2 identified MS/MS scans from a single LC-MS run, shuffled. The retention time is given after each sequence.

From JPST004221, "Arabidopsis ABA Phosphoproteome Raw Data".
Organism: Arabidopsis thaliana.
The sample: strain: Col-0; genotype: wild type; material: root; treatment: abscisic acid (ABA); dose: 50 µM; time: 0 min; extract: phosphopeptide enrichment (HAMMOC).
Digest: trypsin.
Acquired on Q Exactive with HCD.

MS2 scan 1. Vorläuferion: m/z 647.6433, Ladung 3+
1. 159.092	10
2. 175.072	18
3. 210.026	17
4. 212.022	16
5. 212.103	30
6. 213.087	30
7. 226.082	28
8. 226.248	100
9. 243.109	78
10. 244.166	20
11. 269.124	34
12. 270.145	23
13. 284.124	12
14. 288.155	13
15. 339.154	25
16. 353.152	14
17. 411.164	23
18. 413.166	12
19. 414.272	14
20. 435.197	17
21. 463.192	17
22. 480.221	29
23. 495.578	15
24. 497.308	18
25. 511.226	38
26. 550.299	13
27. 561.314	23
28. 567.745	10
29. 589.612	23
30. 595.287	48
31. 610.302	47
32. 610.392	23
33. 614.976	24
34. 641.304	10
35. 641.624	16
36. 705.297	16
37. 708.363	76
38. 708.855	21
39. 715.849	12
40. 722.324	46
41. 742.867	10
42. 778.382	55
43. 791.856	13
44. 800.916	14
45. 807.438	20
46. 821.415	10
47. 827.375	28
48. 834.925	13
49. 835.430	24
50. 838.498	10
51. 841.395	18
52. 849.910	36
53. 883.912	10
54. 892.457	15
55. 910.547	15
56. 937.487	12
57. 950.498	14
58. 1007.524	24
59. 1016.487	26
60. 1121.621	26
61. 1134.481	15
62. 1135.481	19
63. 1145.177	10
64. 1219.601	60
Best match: NQPGNPNPDAEVIALS[+79.9663]PK
Confidence: 0.99
Close rivals: none in contention
Identified fragments:
1. 159.092	10 <unknown>
2. 175.072	18 <unknown>
3. 210.026	17 <unknown>
4. 212.022	16 <unknown>
5. 212.103	30 <NP internal>
6. 213.087	30 <PD internal>
7. 226.082	28 <b2-NH3>
8. 226.248	100 <unknown>
9. 243.109	78 <b2>
10. 244.166	20 <y2>
11. 269.124	34 <PGN internal>
12. 270.145	23 <unknown>
13. 284.124	12 <PDA internal>
14. 288.155	13 <unknown>
15. 339.154	25 <unknown>
16. 353.152	14 <unknown>
17. 411.164	23 <y3>
18. 413.166	12 <PDAE internal>
19. 414.272	14 <unknown>
20. 435.197	17 <unknown>
21. 463.192	17 <unknown>
22. 480.221	29 <PGNPN internal>
23. 495.578	15 <unknown>
24. 497.308	18 <y5-H3PO4>
25. 511.226	38 <b5>
26. 550.299	13 <unknown>
27. 561.314	23 <y11-H3PO4++>
28. 567.745	10 <unknown>
29. 589.612	23 <unknown>
30. 595.287	48 <y5>
31. 610.302	47 <y11++>
32. 610.392	23 <y6-H3PO4>
33. 614.976	24 <unknown>
34. 641.304	10 <unknown>
35. 641.624	16 <unknown>
36. 705.297	16 <b7-NH3>
37. 708.363	76 <y6>
38. 708.855	21 <unknown>
39. 715.849	12 <y13++>
40. 722.324	46 <b7>
41. 742.867	10 <unknown>
42. 778.382	55 <unknown>
43. 791.856	13 <unknown>
44. 800.916	14 <y16-H3PO4++>
45. 807.438	20 <y7>
46. 821.415	10 <unknown>
47. 827.375	28 <unknown>
48. 834.925	13 <unknown>
49. 835.430	24 <unknown>
50. 838.498	10 <y8-H3PO4>
51. 841.395	18 <y16-NH3++>
52. 849.910	36 <y16++>
53. 883.912	10 <unknown>
54. 892.457	15 <unknown>
55. 910.547	15 <unknown>
56. 937.487	12 <unknown>
57. 950.498	14 <unknown>
58. 1007.524	24 <y9>
59. 1016.487	26 <unknown>
60. 1121.621	26 <y11-H3PO4>
61. 1134.481	15 <b11>
62. 1135.481	19 <b11 13C>
63. 1145.177	10 <unknown>
64. 1219.601	60 <y11>
RT (min): 75.1

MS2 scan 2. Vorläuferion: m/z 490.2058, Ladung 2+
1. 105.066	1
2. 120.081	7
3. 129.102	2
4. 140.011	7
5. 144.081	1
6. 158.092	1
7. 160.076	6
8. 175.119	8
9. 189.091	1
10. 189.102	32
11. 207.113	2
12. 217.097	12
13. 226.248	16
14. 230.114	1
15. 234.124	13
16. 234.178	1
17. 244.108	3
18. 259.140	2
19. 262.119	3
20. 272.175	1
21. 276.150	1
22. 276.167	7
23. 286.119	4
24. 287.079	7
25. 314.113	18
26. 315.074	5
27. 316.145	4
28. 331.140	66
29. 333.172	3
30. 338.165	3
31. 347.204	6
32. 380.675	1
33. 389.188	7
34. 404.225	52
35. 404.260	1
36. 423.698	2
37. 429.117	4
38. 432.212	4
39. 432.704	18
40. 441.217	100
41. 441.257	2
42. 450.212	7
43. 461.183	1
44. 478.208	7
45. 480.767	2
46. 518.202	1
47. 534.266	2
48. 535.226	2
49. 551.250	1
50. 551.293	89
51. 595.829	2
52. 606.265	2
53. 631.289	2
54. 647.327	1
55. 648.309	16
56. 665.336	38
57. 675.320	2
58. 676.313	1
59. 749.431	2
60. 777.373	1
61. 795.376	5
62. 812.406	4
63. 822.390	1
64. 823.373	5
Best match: S[+79.9663]FNFGATR
Confidence: 0.99
Close rivals: none in contention
Identified fragments:
1. 105.066	1 <unknown>
2. 120.081	7 <Imm-F>
3. 129.102	2 <unknown>
4. 140.011	7 <a1>
5. 144.081	1 <unknown>
6. 158.092	1 <y1-NH3>
7. 160.076	6 <unknown>
8. 175.119	8 <y1>
9. 189.091	1 <unknown>
10. 189.102	32 <unknown>
11. 207.113	2 <unknown>
12. 217.097	12 <b2-H3PO4>
13. 226.248	16 <unknown>
14. 230.114	1 <GAT internal>
15. 234.124	13 <FN-CO internal>
16. 234.178	1 <unknown>
17. 244.108	3 <unknown>
18. 259.140	2 <y2-NH3>
19. 262.119	3 <FN internal>
20. 272.175	1 <unknown>
21. 276.150	1 <y5++>
22. 276.167	7 <y2>
23. 286.119	4 <unknown>
24. 287.079	7 <a2>
25. 314.113	18 <unknown>
26. 315.074	5 <b2>
27. 316.145	4 <unknown>
28. 331.140	66 <b3-H3PO4>
29. 333.172	3 <y6++>
30. 338.165	3 <unknown>
31. 347.204	6 <y3>
32. 380.675	1 <unknown>
33. 389.188	7 <unknown>
34. 404.225	52 <y4>
35. 404.260	1 <unknown>
36. 423.698	2 <unknown>
37. 429.117	4 <b3>
38. 432.212	4 <unknown>
39. 432.704	18 <unknown>
40. 441.217	100 <prec-H3PO4++>
41. 441.257	2 <unknown>
42. 450.212	7 <unknown>
43. 461.183	1 <unknown>
44. 478.208	7 <b4-H3PO4>
45. 480.767	2 <unknown>
46. 518.202	1 <unknown>
47. 534.266	2 <y5-NH3>
48. 535.226	2 <b5-H3PO4>
49. 551.250	1 <unknown>
50. 551.293	89 <y5>
51. 595.829	2 <unknown>
52. 606.265	2 <b6-H3PO4>
53. 631.289	2 <unknown>
54. 647.327	1 <y6-H2O>
55. 648.309	16 <y6-NH3>
56. 665.336	38 <y6>
57. 675.320	2 <unknown>
58. 676.313	1 <unknown>
59. 749.431	2 <unknown>
60. 777.373	1 <unknown>
61. 795.376	5 <y7-NH3>
62. 812.406	4 <y7>
63. 822.390	1 <unknown>
64. 823.373	5 <unknown>
RT (min): 55.1